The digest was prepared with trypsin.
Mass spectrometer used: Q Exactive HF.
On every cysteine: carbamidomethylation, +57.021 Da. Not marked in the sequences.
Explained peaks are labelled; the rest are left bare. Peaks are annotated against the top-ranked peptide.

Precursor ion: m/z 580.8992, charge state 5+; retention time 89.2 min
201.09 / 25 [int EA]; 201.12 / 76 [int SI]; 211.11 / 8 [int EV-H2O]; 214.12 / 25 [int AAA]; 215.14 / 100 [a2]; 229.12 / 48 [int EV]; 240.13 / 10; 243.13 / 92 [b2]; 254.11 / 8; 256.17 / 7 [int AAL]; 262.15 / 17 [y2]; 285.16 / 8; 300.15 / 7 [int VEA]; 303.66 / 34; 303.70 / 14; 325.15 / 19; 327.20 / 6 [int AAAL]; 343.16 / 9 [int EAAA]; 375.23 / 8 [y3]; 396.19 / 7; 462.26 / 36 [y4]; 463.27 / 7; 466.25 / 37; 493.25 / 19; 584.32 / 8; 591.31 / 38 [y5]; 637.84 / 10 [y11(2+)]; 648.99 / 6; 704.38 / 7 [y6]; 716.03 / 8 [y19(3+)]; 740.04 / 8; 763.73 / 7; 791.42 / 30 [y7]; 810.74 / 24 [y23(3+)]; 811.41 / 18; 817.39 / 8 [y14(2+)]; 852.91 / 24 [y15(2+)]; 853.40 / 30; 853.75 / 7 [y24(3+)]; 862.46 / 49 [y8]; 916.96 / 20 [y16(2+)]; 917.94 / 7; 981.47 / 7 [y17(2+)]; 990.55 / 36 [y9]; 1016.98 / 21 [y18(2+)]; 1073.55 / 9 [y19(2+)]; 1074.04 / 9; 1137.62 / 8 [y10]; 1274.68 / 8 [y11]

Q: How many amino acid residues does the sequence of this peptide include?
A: It contains 27 residues.

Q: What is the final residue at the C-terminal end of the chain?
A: Arginine, written R.

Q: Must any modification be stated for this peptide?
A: No modifications to list.

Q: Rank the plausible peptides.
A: LEVEAAAALAEKADEDHFKASIESLSR (almost certain, 99%)

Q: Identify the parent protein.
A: Glycine--tRNA ligase beta subunit (glyS, Q8CWY5), residues 556 to 582.

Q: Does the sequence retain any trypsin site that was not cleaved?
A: The peptide has 2, after K12 and K19.

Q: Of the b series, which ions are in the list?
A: b2.